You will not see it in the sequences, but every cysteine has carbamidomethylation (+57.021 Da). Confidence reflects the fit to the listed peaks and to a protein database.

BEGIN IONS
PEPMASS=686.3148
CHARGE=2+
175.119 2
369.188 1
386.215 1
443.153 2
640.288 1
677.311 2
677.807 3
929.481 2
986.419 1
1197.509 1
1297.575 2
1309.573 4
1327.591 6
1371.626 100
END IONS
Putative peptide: AAYDNGTSAIPNR with a sodium ion in place of a proton (+21.982 Da); the site is not settled
P(correct): 0.40
Measured neutral mass: 1370.615 Da
Peaks accounted for: 1371.626 p | 677.807 p-17^2 | 175.119 y1 | 677.311 p-18^2 | 443.153 b4 | 929.481 y9 | 386.215 y3 | 1197.509 b12 | 986.419 b10 | 369.188 y3-17

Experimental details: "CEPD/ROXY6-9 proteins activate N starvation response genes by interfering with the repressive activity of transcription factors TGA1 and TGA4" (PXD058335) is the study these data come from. The analysed material came from Arabidopsis thaliana. The sample: strain: Col-0; material: root; treatment: biotin 150 µM, 1 h; extract: streptavidin pull-down of biotinylated proteins. Cleaved with trypsin. Acquisition instrument: Q Exactive HF. The peak lists were processed by MaxQuant, which moves fragments of known charge to their 1+ m/z.